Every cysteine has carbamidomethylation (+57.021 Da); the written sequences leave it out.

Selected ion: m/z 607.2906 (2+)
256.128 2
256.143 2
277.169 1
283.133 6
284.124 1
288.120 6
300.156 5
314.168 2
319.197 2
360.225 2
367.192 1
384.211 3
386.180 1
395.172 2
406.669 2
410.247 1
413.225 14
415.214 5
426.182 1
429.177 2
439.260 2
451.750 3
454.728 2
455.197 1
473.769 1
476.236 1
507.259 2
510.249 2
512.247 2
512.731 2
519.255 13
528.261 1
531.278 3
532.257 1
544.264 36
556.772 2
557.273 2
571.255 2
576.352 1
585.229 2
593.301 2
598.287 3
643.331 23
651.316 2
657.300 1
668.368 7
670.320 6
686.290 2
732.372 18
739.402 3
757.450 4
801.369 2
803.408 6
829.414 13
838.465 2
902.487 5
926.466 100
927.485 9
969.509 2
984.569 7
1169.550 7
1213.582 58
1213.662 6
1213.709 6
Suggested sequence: TGEPWVMHTR (99%)
Error: -3.6 ppm | Bond coverage: 7 of 9 | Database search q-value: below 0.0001 | Protein match: Conserved hypothetical cytosolic protein (CCNA_02249, A0A0H3C9C8) | Protein positions: 24-33 | Organism: Caulobacter vibrioides | Residues whose order the peaks leave open: H8-R10
Peaks accounted for: y3 (413.23), y4 (544.26), y5 (643.33), y6 (829.41), y6++ (415.21), y7 (926.47), y8++ (528.26), y9++ (556.77), b3 (288.12), b5 (571.26), b6 (670.32), b7 (801.37), y7-H2O++ (454.73), y8-H2O++ (519.26), precursor-H2O++ (598.29), precursor (1213.58), GEP internal (284.12), y9++ isotope (557.27)
Probably mixed in: TKGGIIIPDTAK, 2+, precursor 607.36. Ions: y3 (319.20), y5 (531.28), y7 (757.45), y10 (984.57)

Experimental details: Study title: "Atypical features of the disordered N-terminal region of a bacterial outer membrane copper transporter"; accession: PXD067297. This sample is of Caulobacter vibrioides NA1000 origin. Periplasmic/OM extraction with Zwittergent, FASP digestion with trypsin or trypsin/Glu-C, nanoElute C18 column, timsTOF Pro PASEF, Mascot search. Sample conditions: strain: NA1000; medium: PYE. Enzymatic digestion was performed using trypsin. The mass spectrometer used for acquisition was timsTOF Pro.